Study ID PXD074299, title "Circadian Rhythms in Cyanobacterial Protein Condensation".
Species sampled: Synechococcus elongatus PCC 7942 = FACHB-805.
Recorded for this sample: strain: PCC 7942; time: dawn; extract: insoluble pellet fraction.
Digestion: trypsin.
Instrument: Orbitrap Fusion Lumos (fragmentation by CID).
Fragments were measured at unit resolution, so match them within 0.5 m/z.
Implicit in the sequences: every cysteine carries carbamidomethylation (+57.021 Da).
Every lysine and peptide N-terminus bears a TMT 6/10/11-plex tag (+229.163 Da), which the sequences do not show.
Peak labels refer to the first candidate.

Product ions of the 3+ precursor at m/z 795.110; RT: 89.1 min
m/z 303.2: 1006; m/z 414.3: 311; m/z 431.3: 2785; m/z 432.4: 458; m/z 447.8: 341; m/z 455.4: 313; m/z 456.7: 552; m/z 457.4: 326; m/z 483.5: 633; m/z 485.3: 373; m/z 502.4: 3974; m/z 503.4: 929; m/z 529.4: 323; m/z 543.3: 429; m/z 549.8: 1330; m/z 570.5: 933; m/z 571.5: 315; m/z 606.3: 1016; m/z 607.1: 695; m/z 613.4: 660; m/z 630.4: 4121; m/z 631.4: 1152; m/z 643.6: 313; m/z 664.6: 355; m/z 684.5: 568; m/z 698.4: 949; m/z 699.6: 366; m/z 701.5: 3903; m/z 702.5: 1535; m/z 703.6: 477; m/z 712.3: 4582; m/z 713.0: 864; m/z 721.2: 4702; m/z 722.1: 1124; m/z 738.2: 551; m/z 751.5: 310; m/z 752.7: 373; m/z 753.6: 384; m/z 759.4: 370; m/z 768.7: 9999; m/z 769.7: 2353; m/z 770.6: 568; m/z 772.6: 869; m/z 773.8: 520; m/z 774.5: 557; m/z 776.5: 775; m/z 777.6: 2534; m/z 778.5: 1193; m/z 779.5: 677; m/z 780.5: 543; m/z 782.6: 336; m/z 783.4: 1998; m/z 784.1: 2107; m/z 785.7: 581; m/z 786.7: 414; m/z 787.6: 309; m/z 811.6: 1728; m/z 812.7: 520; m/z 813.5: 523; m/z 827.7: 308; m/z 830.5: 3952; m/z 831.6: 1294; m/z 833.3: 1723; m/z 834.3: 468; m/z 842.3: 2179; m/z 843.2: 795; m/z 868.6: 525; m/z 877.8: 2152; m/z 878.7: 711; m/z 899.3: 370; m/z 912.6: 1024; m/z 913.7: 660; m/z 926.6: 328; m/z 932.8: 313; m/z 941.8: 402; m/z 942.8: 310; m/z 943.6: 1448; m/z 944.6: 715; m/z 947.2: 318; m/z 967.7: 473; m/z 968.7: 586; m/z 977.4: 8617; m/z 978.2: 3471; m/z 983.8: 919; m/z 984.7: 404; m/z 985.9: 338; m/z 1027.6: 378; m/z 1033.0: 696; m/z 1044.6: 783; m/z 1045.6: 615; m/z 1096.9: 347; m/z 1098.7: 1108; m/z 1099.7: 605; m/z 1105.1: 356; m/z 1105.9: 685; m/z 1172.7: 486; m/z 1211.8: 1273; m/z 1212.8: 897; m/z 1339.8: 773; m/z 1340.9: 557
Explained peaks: 768.7 = b12-H2O(2+), 977.4 = b16(2+), 721.2 = b11(2+), 712.3 = b11-H2O(2+), 630.4 = y5, 502.4 = y4, 830.5 = y7, 701.5 = y6, 431.3 = y3, 777.6 = b12(2+), 842.3 = b13(2+), 877.8 = b14(2+), 811.6 = b5, 833.3 = b13-H2O(2+), 702.5 = y6+i, 943.6 = y8, 831.6 = y7+i, 1211.8 = b9, 631.4 = y5+i, 1098.7 = b8, 912.6 = b6, 606.3 = b9(2+), 303.2 = y2, 698.4 = b4, 570.5 = b3, 503.4 = y4+i, 983.8 = b7, 1212.8 = b9+i, 1044.6 = y9, 1339.8 = b10, 944.6 = y8+i, 613.4 = y5-NH3, 913.7 = b6+i, 1045.6 = y9+i, 1099.7 = b8+i, 684.5 = y6-NH3, 1340.9 = b10+i, 812.7 = b5+i, 1172.7 = y10, 432.4 = y3+i, 984.7 = b7+i, 485.3 = y4-NH3, 699.6 = b4+i, 926.6 = y8-NH3, 571.5 = b3+i, 643.6 = y11(2+), 414.3 = y3-NH3
Top candidate: QIVQLTADLQTLEAQAQQR
Certainty: near certain, 99%
Molecular formula: C99[13C]4H176N29[15N]O34
Theoretical neutral mass: 2382.3070 Da
Cleavages seen: 15 of 18
Order not fixed by the main ion series: Q1-V3, Q18-R19